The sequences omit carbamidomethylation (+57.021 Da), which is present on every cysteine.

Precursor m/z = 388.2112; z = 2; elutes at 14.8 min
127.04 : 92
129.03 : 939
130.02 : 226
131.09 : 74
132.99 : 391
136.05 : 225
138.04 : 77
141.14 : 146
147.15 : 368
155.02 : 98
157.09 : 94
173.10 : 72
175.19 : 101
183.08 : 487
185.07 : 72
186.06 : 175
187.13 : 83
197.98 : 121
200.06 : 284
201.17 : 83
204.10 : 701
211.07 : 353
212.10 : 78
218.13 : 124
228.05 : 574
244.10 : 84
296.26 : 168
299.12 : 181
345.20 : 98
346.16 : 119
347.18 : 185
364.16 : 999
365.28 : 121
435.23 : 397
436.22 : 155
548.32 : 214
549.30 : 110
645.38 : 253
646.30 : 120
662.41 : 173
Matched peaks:
- 147.15: y1 +K
- 204.10: y2 +G
- 548.32: y5 +ACL
- 129.03: b2 +AG
- 228.05: b3 +V
- 299.12: b4 +A
- 186.06: y2-H2O
- 200.06: a3
Top hit: AGVACLGK
Match probability: 85%
Competing matches: RAAEEAK isolated at M+1 (5%)
More than one peptide fits the precursor and some of the fragments.
Formula: C32H58N10O10S

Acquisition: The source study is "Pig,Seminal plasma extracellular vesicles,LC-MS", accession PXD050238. Organism: Sus scrofa domesticus. The sample: strain: Yorkshire; material: seminal plasma extracellular vesicles; extract: ultracentrifugation-isolated vesicles, urea lysis, FASP trypsin digest. The digesting enzyme was trypsin. The measurements used Orbitrap Fusion as the mass spectrometer and HCD for fragmentation. The fragment scans are low resolution (about ±0.5 m/z).